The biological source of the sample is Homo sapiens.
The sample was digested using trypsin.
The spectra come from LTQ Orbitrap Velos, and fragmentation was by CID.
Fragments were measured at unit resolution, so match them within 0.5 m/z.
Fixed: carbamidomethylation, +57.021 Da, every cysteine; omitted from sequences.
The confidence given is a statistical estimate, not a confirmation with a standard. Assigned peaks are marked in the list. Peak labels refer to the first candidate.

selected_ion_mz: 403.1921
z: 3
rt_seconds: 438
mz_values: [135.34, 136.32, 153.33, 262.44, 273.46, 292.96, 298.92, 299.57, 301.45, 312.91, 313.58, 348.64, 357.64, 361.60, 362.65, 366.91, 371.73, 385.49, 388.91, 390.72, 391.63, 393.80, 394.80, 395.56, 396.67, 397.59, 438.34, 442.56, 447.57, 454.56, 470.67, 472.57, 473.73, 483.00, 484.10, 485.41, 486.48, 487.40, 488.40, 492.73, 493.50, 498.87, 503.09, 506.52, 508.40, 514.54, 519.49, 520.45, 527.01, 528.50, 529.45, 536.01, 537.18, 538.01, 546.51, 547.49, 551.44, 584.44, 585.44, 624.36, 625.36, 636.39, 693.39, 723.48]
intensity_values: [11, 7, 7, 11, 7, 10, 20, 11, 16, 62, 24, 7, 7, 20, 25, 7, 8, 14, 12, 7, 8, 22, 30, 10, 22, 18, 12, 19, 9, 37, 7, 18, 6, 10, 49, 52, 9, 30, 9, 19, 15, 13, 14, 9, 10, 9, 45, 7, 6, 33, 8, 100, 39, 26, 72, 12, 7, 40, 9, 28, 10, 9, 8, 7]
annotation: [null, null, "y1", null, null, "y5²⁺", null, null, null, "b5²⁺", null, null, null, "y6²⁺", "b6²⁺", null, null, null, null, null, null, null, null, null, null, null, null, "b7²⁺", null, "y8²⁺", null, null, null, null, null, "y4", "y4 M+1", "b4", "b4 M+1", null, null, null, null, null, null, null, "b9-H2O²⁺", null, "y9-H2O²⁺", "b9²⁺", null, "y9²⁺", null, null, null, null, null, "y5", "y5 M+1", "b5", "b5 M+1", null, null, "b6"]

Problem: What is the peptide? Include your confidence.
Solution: HYGEHVCTAK[Label:13C(6)]
Estimated probability: 99%

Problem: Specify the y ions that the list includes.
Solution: y1, y4, y5, y6, y8 and y9.

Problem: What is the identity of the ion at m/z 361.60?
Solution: The ion observed at m/z 361.60 is y6²⁺. It represents the last 6 residues (HVCTAK), charge 2+.

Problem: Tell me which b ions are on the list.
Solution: b4, b5, b6, b7 and b9.

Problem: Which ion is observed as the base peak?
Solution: m/z 536.01 is assigned as y9²⁺, that is, the last 9 residues (YGEHVCTAK), charge 2+.